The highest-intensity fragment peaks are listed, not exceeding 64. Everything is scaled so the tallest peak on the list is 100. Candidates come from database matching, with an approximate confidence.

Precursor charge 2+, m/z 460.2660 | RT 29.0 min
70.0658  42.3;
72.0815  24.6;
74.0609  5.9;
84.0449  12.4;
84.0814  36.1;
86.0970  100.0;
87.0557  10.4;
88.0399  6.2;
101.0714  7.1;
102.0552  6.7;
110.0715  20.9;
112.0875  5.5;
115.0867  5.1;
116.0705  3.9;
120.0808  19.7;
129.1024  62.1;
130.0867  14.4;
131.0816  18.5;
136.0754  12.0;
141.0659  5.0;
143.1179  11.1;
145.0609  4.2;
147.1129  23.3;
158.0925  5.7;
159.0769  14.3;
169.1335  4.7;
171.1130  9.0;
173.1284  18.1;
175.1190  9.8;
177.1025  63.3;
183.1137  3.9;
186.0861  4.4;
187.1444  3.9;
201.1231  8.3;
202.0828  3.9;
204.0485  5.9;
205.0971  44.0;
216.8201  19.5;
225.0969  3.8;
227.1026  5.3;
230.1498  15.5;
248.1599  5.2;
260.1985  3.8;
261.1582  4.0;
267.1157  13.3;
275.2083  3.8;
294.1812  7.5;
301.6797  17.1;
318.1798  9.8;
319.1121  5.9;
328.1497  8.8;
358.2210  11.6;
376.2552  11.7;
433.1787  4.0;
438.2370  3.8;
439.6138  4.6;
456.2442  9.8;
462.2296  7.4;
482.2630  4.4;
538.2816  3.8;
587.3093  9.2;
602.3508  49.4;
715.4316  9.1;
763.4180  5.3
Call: GFLPETKK, strong
Molecular formula: C43H70N10O12
Calculated mass: 918.5175 Da
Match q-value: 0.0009
Order taken from the database: G1-F2, P4-E5
Peak identities:
70.0658  42.3 immonium P;
72.0815  24.6 unassigned;
74.0609  5.9 immonium T;
84.0449  12.4 immonium E-H2O;
84.0814  36.1 immonium K-NH3;
86.0970  100.0 immonium L/I;
87.0557  10.4 unassigned;
88.0399  6.2 unassigned;
101.0714  7.1 unassigned;
102.0552  6.7 immonium E;
110.0715  20.9 unassigned;
112.0875  5.5 unassigned;
115.0867  5.1 unassigned;
116.0705  3.9 unassigned;
120.0808  19.7 immonium F;
129.1024  62.1 y1-H2O;
130.0867  14.4 y1-NH3;
131.0816  18.5 unassigned;
136.0754  12.0 unassigned;
141.0659  5.0 unassigned;
143.1179  11.1 unassigned;
145.0609  4.2 unassigned;
147.1129  23.3 y1;
158.0925  5.7 unassigned;
159.0769  14.3 unassigned;
169.1335  4.7 unassigned;
171.1130  9.0 unassigned;
173.1284  18.1 unassigned;
175.1190  9.8 unassigned;
177.1025  63.3 a2;
183.1137  3.9 unassigned;
186.0861  4.4 unassigned;
187.1444  3.9 unassigned;
201.1231  8.3 unassigned;
202.0828  3.9 unassigned;
204.0485  5.9 unassigned;
205.0971  44.0 b2;
216.8201  19.5 unassigned;
225.0969  3.8 unassigned;
227.1026  5.3 internal-PE;
230.1498  15.5 internal-TK;
248.1599  5.2 unassigned;
260.1985  3.8 unassigned;
261.1582  4.0 internal-FL;
267.1157  13.3 unassigned;
275.2083  3.8 y2;
294.1812  7.5 unassigned;
301.6797  17.1 y5++;
318.1798  9.8 b3;
319.1121  5.9 unassigned;
328.1497  8.8 internal-PET;
358.2210  11.6 y6++;
376.2552  11.7 y3;
433.1787  4.0 unassigned;
438.2370  3.8 unassigned;
439.6138  4.6 unassigned;
456.2442  9.8 internal-PETK;
462.2296  7.4 unassigned;
482.2630  4.4 unassigned;
538.2816  3.8 unassigned;
587.3093  9.2 unassigned;
602.3508  49.4 y5;
715.4316  9.1 y6;
763.4180  5.3 unassigned

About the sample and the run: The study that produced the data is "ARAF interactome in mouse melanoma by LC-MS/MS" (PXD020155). Organism of origin: Mus musculus. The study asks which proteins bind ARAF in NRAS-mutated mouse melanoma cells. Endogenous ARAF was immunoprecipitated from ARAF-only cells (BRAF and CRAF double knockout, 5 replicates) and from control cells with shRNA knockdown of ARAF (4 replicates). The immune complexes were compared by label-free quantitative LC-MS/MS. Conditions of this sample: strain: NRAS-mutated mouse melanoma cells; material: cultured melanoma cells; medium: HAM F-12 with 10% fetal bovine serum; extract: anti-ARAF immunoprecipitation, on-bead tryptic digest. Protein digestion was performed with trypsin. The fragmentation method was HCD, and the measurements were made on Q Exactive HF-X.